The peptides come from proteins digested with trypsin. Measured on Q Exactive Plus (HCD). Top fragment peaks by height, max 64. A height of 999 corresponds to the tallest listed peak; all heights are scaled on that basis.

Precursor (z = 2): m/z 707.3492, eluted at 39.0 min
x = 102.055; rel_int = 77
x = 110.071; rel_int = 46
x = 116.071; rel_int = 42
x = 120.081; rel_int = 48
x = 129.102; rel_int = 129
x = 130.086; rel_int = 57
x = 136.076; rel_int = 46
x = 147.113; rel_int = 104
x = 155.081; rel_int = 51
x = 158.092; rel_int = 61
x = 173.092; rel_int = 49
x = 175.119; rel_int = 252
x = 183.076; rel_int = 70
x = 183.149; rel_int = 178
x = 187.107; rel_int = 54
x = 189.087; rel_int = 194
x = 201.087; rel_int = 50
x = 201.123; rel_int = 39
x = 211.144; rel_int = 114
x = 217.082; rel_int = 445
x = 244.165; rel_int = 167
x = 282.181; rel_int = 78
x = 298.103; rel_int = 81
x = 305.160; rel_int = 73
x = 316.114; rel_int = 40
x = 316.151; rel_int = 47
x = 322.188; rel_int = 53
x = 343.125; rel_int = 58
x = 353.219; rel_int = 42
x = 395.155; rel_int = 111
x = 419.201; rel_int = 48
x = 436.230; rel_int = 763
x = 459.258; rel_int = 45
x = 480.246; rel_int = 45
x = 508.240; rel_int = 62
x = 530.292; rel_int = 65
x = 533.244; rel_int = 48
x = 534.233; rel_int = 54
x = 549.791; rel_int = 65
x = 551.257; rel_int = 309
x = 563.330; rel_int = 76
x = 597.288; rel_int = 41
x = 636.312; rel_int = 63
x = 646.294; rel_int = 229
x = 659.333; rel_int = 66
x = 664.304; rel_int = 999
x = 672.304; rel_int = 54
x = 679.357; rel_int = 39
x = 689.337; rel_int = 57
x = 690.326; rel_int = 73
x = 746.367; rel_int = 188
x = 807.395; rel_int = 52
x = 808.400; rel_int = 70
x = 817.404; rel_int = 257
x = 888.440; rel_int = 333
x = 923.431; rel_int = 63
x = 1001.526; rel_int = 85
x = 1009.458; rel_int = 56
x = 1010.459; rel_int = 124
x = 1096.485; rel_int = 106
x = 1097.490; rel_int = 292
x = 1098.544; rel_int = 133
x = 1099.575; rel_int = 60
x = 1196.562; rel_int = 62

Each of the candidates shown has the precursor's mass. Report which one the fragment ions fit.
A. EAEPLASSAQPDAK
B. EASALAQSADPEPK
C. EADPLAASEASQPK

(C)

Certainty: very high
What each peak is:
m/z 102.055: a1
m/z 129.102: y1-H2O
m/z 130.086: y1-NH3
m/z 147.113: y1
m/z 173.092: a2
m/z 183.076: b2-H2O
m/z 201.087: b2
m/z 244.165: y2
m/z 282.181: PLA internal
m/z 298.103: b3-H2O
m/z 316.114: b3
m/z 353.219: PLAA internal
m/z 395.155: b4-H2O
m/z 459.258: y4
m/z 508.240: b5-H2O
m/z 530.292: y5
m/z 549.791: y11++
m/z 597.288: b6
m/z 659.333: y6
m/z 746.367: y7
m/z 817.404: y8
m/z 888.440: y9
m/z 1001.526: y10